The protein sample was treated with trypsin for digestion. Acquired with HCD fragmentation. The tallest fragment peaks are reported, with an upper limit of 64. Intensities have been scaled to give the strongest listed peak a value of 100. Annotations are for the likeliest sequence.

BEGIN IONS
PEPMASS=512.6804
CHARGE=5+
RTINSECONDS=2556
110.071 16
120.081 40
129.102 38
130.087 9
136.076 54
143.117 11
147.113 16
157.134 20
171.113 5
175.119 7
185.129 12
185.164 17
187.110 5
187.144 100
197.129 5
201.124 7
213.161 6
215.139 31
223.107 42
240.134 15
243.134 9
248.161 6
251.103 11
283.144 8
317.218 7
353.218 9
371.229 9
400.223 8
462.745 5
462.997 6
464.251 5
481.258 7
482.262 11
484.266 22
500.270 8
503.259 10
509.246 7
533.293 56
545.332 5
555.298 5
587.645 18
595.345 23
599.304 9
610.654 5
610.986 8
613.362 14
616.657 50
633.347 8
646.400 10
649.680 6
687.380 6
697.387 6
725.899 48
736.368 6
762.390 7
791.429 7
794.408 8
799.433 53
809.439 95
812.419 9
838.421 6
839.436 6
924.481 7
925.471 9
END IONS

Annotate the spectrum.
{"147.113": "y1+", "248.161": "y2+", "509.246": "y4+", "633.347": "y11++", "697.387": "y12++", "799.433": "y14++", "533.293": "y14+++", "587.645": "y15+++", "924.481": "y16++", "616.657": "y16+++", "649.680": "y17+++", "687.380": "y18+++", "371.229": "b3+", "500.270": "b4+", "613.362": "b5+", "555.298": "b9++", "725.899": "b12++", "484.266": "b12+++", "129.102": "y1-H2O+", "130.087": "y1-NH3+", "240.134": "b2-H2O+", "353.218": "b3-H2O+", "482.262": "b4-H2O+", "595.345": "b5-H2O+", "185.164": "internal-LV-CO", "213.161": "internal-LV", "215.139": "internal-LE-CO", "223.107": "internal-SY-CO", "243.134": "internal-LE", "251.103": "internal-SY", "110.071": "imm(H)", "120.081": "imm(F)", "136.076": "imm(Y)"}

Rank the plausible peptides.
EKLELVSYFGKRPPGVLHC(cam)TTK (confidence 99%)

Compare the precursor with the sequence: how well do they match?
Since the calculated m/z is 512.6809, the error works out to -0.9 ppm.

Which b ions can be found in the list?
b3, b4, b5, b9 and b12.